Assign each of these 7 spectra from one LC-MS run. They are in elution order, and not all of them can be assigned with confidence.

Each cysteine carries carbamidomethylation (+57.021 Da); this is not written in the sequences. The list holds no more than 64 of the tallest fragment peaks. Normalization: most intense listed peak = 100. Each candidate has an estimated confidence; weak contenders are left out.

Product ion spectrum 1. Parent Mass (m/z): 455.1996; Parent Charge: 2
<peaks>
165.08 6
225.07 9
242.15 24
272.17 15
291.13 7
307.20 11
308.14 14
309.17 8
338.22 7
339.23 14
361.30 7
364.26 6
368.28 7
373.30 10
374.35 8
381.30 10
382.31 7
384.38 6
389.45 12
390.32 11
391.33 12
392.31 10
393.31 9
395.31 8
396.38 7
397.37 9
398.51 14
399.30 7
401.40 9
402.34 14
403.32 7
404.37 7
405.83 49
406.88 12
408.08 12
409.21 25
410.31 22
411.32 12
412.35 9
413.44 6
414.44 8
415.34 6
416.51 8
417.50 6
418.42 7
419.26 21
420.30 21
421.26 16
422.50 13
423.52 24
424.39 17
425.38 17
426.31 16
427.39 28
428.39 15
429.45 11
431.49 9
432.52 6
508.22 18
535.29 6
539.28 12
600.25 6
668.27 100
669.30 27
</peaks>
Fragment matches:
- 307.20: y2
- 508.22: y4
- 668.27: y5
- 242.15: b2
- 402.34: b3
- 225.07: b2-NH3
- 669.30: y5 13C
Putative peptide: LQCSNCK [0.80]
Measured neutral mass: 908.385 Da

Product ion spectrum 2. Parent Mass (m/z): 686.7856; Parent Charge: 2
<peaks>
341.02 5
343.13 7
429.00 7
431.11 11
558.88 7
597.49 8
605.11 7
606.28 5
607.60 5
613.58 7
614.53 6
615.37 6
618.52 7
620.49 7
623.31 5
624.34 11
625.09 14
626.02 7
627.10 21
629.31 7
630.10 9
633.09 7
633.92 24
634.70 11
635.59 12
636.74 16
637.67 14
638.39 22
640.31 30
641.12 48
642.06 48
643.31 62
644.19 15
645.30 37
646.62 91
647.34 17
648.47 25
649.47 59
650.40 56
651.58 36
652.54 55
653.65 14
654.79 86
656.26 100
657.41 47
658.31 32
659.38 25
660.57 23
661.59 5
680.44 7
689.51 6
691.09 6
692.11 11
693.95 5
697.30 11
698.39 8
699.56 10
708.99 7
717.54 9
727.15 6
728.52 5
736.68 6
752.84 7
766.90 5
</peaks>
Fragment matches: none
Putative peptide: unassigned
Measured neutral mass: 1371.557 Da

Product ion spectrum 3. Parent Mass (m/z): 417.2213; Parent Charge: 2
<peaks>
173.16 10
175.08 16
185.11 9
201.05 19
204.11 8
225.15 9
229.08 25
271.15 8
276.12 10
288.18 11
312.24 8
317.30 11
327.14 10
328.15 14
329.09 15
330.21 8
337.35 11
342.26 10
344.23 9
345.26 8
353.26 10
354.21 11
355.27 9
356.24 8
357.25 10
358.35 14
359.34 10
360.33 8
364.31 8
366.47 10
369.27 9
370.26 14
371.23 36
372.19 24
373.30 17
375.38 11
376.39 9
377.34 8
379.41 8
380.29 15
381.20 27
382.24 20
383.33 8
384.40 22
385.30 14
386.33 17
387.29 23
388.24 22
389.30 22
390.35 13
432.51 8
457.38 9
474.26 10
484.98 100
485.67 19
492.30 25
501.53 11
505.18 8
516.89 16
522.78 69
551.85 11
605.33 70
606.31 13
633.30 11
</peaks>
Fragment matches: none
Putative peptide: no peptide assigned
Measured neutral mass: 832.428 Da

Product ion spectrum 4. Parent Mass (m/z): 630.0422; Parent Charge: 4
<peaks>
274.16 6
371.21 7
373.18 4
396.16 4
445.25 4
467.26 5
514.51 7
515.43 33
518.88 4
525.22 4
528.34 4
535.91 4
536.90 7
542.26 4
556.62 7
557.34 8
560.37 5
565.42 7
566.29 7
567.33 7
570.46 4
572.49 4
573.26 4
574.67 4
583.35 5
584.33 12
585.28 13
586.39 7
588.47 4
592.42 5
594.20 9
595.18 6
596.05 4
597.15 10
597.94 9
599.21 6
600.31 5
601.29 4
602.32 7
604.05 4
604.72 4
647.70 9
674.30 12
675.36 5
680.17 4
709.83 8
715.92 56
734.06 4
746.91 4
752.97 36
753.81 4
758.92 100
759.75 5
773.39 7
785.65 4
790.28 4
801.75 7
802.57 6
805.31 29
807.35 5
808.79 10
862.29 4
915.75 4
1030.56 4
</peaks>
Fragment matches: none
Putative peptide: unassigned
Measured neutral mass: 2516.140 Da

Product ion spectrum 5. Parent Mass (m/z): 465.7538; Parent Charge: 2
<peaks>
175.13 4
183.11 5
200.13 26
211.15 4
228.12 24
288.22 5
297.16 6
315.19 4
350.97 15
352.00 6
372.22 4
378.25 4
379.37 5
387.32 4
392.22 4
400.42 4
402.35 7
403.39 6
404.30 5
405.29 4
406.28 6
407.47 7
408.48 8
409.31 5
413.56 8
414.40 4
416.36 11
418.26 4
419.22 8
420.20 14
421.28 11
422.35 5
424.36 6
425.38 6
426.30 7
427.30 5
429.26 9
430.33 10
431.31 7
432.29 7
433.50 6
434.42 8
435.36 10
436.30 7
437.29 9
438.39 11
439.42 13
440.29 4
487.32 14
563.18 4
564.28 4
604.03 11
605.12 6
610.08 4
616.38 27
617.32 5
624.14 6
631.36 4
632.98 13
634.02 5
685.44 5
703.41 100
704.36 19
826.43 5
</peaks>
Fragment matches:
- 175.13: y1
- 288.22: y2
- 387.32: y3
- 616.38: y5
- 315.19: b3
- 416.36: b4
- 183.11: b2-H2O
- 297.16: b3-H2O
- 617.32: y5 13C
Putative peptide: EANTQVLR [0.65] or AKDVVNER [0.15]
More than one sequence is compatible with the scan.
Measured neutral mass: 929.493 Da

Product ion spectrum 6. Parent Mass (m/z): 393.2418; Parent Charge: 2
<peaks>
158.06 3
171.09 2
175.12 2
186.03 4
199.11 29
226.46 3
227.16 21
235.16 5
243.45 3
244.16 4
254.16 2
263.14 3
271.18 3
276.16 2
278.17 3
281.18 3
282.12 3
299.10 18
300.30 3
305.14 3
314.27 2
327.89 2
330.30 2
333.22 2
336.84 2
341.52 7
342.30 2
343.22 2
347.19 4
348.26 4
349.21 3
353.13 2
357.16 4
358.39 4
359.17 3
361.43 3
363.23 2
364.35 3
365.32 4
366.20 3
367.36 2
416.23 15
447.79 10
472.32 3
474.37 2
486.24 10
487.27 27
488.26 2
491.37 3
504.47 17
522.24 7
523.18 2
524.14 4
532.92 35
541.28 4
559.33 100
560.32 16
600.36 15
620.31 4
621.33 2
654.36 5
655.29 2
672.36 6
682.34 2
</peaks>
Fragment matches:
- 244.16: y2
- 343.22: y3
- 472.32: y4
- 559.33: y5
- 672.36: y6
- 227.16: b2
- 314.27: b3
- 541.28: y5-H2O
- 654.36: y6-H2O
- 199.11: a2
- 560.32: y5 13C
Putative peptide: LLSEVPK [0.80]
Measured neutral mass: 784.469 Da

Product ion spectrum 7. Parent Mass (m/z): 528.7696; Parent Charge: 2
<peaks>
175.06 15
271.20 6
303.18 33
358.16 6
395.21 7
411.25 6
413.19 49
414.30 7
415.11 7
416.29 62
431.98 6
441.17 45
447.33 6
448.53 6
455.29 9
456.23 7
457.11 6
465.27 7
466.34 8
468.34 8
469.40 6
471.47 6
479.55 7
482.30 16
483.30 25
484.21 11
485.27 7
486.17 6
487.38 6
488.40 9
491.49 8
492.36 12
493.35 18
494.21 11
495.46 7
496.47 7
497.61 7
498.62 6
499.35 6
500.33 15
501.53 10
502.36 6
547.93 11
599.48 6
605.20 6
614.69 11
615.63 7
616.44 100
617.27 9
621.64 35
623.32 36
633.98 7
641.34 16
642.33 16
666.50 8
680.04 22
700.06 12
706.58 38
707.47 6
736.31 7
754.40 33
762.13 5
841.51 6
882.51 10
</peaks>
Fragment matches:
- 175.06: y1
- 303.18: y2
- 416.29: y3
- 616.44: y5
- 441.17: b4
- 641.34: b6
- 754.40: b7
- 882.51: b8
- 599.48: y5-NH3
- 623.32: b6-H2O
- 736.31: b7-H2O
- 617.27: y5 13C
Putative peptide: [-17.0265]-QDDVSLLQR [0.70]
Measured neutral mass: 1055.525 Da

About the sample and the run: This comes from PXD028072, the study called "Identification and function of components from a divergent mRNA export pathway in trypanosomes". Sample from Trypanosoma cruzi Dm28c. Enzyme: trypsin. Mass spectrometer: LTQ Orbitrap XL ETD. The fragment scans are low resolution (about ±0.5 m/z).